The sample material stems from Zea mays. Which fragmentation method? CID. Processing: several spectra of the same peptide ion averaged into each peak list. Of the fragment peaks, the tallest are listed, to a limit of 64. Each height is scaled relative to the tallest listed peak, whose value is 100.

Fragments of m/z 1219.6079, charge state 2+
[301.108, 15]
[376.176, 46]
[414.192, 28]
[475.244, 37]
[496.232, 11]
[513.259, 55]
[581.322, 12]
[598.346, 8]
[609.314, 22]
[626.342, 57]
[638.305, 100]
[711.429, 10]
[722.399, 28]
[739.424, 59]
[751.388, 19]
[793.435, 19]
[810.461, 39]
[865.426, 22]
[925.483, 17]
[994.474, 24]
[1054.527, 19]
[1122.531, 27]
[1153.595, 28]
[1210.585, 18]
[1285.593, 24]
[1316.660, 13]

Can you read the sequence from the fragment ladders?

The 2+ precursor ion, m/z 1219.6079, has neutral mass 2437.201 Da.

y series | from C-terminus | start H2O + H+ (19.018):
y 376.176: +357.158 = residues not identified by this step
y 475.244: +99.068 = V
y 638.305: +163.061 = Y
y 751.388: +113.083 = L/I
y 865.426: +114.038 = N
y 994.474: +129.048 = E
y 1122.531: +128.057 = Q
y 1285.593: +163.062 = Y
Final y -> MH+: 1152.62 = residues not identified by this step

Reading the b ions from the N-terminus, with a proton (1.007) as the start:
b 301.108: +300.101 = residues not identified by this step
b 414.192: +113.084 = L/I
b 513.259: +99.067 = V
b 626.342: +113.083 = L/I
b 739.424: +113.082 = L/I
b 810.461: +71.037 = A
b 925.483: +115.022 = D
b 1054.527: +129.044 = E
b 1153.595: +99.068 = V
b 1316.660: +163.065 = Y

Reading, N- to C-terminus: <300.101>LVLLADEVYQENLYV<357.158> (unresolved stretches are given as masses). Read L as L or I.

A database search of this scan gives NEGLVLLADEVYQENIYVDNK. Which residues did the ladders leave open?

The gap of 300.101 is NEG, calculated 300.107.
The gap of 357.158 is DNK, calculated 357.165.
Peptide mass: 2437.201 Da (calculated).

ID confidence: confident
Ion assignments: b3 = 301.11; y3 = 376.18; b4 = 414.19; y4 = 475.24; b5-NH3 = 496.23; b5 = 513.26; a6 = 598.35; b6-NH3 = 609.31; b6 = 626.34; y5 = 638.31; a7 = 711.43; b7-NH3 = 722.40; b7 = 739.42; y6 = 751.39; b8-NH3 = 793.44; b8 = 810.46; y7 = 865.43; b9 = 925.48; y8 = 994.47; b10 = 1054.53; y9 = 1122.53; b11 = 1153.60; precursor-H2O^2 = 1210.59; y10 = 1285.59; b12 = 1316.66